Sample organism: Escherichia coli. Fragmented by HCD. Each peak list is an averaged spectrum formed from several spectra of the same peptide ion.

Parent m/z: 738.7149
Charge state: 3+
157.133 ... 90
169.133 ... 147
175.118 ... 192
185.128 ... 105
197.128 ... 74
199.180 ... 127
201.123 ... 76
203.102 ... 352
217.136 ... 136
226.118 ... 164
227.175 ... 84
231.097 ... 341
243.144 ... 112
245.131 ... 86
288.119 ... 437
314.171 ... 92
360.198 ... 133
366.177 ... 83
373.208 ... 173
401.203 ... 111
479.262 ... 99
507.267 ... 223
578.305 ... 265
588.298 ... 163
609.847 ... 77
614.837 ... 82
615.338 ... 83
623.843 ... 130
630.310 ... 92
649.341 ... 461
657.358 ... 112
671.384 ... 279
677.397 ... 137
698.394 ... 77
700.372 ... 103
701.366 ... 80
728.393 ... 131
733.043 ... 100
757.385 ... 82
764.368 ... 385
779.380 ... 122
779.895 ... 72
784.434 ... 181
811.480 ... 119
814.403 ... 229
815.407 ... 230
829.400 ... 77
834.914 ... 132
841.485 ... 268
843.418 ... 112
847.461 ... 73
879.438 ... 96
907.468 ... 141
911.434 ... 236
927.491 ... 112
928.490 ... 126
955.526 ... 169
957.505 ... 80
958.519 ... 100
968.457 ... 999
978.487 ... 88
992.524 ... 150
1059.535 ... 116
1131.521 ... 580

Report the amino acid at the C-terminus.
It is arginine (R).

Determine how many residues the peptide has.
A total of 21 residues.

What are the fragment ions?
175.12  y1
360.20  y4
507.27  y5
578.31  y6
649.34  y7
764.37  y8
911.43  y9
968.46  y10
1131.52  y11
630.31  y12²⁺
843.42  y16²⁺
907.47  y17²⁺
992.52  y19²⁺
231.10  b2
288.12  b3
401.20  b4
657.36  b6
728.39  b7
841.49  b8
955.53  b9
623.84  b11²⁺
834.91  y16-NH3²⁺
614.84  b11-H2O²⁺
203.10  a2
373.21  a4
733.04  precursor-NH3³⁺
157.13  internal-AL-CO
185.13  internal-AL
243.14  internal-NK
615.34  b11-H2O²⁺ isotope

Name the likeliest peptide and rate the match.
TEGLKQALNKYGFDAAFGGAR [0.99]

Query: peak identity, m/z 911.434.
The ion at m/z 911.434 is y9, corresponding to the last 9 residues (FDAAFGGAR), charge 1+.

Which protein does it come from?
Sulfate adenylyltransferase subunit 2 (cysD, P21156), residues 116 to 136.

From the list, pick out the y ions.
y1, y4, y5, y6, y7, y8, y9, y10, y11, y12, y16, y17 and y19.